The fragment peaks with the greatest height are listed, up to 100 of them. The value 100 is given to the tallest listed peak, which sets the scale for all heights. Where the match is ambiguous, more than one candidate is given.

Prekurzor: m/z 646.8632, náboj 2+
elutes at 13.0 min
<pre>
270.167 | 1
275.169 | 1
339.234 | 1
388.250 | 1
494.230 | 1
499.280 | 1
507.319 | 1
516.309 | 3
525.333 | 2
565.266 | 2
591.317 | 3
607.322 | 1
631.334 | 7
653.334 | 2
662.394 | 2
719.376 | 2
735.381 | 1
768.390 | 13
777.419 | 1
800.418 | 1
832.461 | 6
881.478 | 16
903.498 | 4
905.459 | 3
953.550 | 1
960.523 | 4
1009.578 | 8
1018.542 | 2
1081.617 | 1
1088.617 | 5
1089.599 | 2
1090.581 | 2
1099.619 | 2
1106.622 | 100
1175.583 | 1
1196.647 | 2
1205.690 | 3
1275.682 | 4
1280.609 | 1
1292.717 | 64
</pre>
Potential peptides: {"SVPKLHDQLAGK": 0.99}
Precursor error: -10.0 ppm | Share of listed intensity explained: 85% | Backbone bonds with an ion: 10 of 11 | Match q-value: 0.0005 | From protein: Phosphatidylethanolamine-binding protein 1 (Pebp1, P31044) | Location: 176-187 | Protein's organism: Rattus norvegicus | Residues whose order the peaks leave open: G11-K12
Peaks accounted for: y10 (1106.622), precursor (1292.717), y8 (881.478), y7 (768.390), y9 (1009.578), y6 (631.334), y10-H2O (1088.617), y5 (516.309), y11 (1205.690), int. PKLHD (591.317), b5 (525.333), int. PKLHDQ (719.376), b10 (1089.599), b6 (662.394), int. PKL (339.234), int. LHDQ (494.230), y3 (275.169), b7 (777.419), y5-NH3 (499.280), y4 (388.250), b5-H2O (507.319)

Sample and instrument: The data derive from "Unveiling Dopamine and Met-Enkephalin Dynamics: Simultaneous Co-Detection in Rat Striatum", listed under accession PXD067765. Taxon: Rattus norvegicus. Released neuropeptides captured on C18 microbeads placed on striatal slices, eluted and analysed by nanoLC-nanoESI-TIMS-MS/MS on a Bruker timsTOF Pro 2. Conditions of this sample: material: striatal slice releasate; extract: C18 microbead capture. The workflow contained no protease digestion step. The mass spectrometer used for acquisition was timsTOF Pro 2.